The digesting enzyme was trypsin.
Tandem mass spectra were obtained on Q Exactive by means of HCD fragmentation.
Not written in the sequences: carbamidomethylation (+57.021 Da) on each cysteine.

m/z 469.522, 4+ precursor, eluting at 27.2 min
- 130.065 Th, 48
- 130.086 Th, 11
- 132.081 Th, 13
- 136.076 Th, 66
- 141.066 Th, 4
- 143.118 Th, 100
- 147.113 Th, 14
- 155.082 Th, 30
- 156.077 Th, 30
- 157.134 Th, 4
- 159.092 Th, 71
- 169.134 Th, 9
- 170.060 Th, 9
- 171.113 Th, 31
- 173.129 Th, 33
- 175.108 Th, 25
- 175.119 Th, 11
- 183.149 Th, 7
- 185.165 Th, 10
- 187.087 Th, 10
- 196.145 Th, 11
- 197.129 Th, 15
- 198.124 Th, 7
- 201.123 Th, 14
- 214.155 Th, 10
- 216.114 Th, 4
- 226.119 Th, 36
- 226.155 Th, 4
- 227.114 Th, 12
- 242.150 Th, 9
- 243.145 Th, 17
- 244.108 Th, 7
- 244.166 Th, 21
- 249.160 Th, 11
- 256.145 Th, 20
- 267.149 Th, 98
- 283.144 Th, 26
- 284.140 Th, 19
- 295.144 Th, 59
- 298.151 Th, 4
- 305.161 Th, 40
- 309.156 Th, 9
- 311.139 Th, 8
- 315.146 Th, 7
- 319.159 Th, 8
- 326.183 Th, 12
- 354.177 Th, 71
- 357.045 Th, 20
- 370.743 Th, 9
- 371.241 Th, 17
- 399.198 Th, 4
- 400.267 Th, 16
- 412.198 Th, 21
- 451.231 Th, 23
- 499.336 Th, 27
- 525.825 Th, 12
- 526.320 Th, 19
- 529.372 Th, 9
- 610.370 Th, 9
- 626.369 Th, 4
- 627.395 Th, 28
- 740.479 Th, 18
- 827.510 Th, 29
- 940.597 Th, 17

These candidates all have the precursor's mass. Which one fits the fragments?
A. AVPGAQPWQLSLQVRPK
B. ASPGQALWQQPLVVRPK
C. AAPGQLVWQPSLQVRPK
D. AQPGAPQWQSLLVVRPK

The answer is AVPGAQPWQLSLQVRPK, option A. b and y ion matches: 10 for A, 4 for B, 8 for C and 5 for D.

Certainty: firm, 99%
Peak annotations: 130.086 y1-17; 143.118 a2; 147.113 y1; 159.092 immonium W; 171.113 b2; 226.119 internal-PGA; 226.155 y2-18; 244.166 y2; 354.177 internal-PGAQ; 370.743 y6^2; 400.267 y3; 412.198 internal-QPW; 451.231 internal-PGAQP; 499.336 y4; 525.825 y9-18^2; 526.320 y9-17^2; 610.370 y5-17; 627.395 y5; 740.479 y6; 827.510 y7; 940.597 y8